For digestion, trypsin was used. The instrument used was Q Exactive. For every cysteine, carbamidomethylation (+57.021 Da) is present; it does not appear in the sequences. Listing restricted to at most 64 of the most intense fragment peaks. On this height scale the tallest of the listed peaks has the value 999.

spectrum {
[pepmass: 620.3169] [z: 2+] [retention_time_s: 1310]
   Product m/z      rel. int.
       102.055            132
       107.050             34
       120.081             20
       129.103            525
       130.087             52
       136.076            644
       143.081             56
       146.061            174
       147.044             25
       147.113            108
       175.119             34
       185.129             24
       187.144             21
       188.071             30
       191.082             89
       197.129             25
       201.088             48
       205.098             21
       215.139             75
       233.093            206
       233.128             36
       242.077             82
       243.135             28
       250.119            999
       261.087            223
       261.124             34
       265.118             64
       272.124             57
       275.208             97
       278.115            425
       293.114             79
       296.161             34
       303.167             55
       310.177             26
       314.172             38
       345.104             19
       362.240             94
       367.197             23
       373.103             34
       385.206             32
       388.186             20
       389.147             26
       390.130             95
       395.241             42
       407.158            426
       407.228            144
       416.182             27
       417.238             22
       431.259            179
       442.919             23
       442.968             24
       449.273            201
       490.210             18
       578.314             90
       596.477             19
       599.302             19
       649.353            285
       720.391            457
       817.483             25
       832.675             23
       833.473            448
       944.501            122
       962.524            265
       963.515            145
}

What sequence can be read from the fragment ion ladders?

The precursor m/z of 620.3169 at charge 2+ translates to a neutral mass of 1238.619 Da.

For the y series, read from the C-terminus and start from water plus a proton (19.018):
y1 147.113: +128.095 = K
y2 275.208: +128.095 = K
y3 362.240: +87.032 = S
y4 449.273: +87.033 = S
y5 578.314: +129.041 = E
y6 649.353: +71.039 = A
y7 720.391: +71.038 = A
y8 833.473: +113.082 = L/I
y9 962.524: +129.051 = E
Delta (MH+ - last y): 277.10 = perhaps N + Y (order unknown)

b series from the N-terminal end, starting value H+ (1.007):
b2 278.115: +277.108 = perhaps N + Y (order unknown)
b3 407.158: +129.043 = E

Combined: {277.108}ELAAESSKK. These steps give only the mass of each gap. Read L as L or I.

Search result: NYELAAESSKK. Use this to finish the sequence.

NY weighs 277.106, for the gap of 277.108.
Calculated mass 1238.614 Da; observed 1238.619 Da.

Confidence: 0.99
Labelled peaks:
102.06 immonium E
129.10 y1-H2O
130.09 y1-NH3
136.08 immonium Y
143.08 internal AA
147.11 y1
185.13 internal LA
201.09 internal AE
215.14 internal EL-CO
243.14 internal EL
250.12 a2
261.09 b2-NH3
265.12 internal YE-CO
272.12 internal AAE
275.21 y2
278.12 b2
293.11 internal YE
296.16 internal ELA-H2O
303.17 internal SSK
314.17 internal ELA
362.24 y3
385.21 internal ELAA
389.15 b3-H2O
390.13 b3-NH3
407.16 b3
417.24 y8^2
431.26 y4-H2O
449.27 y4
578.31 y5
649.35 y6
720.39 y7
833.47 y8
944.50 y9-H2O
962.52 y9